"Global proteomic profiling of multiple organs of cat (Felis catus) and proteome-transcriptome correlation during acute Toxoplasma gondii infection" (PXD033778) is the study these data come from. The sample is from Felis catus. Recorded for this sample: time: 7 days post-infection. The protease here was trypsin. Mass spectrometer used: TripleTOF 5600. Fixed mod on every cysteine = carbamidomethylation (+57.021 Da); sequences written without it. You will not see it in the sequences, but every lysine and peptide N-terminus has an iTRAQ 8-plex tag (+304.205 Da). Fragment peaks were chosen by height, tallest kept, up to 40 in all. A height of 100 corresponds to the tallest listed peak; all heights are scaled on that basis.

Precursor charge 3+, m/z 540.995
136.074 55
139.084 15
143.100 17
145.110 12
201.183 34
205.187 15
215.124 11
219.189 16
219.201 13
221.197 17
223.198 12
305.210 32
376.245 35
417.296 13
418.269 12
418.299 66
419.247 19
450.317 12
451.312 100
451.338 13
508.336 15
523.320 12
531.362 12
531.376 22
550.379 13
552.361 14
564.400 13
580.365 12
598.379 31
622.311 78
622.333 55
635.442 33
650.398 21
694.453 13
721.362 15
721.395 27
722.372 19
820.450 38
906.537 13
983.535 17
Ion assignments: 451.31 -> y1 +K; 550.38 -> y2 +V; 418.30 -> b1 +L; 531.38 -> b2 +L; 906.54 -> b5-18; 136.07 -> Y immonium; 305.21 -> tag ion
Match: LLTYEFVK
Match confidence: very weak, 35%
Lower-ranked matches: LIYETVFK [very weak, 25%]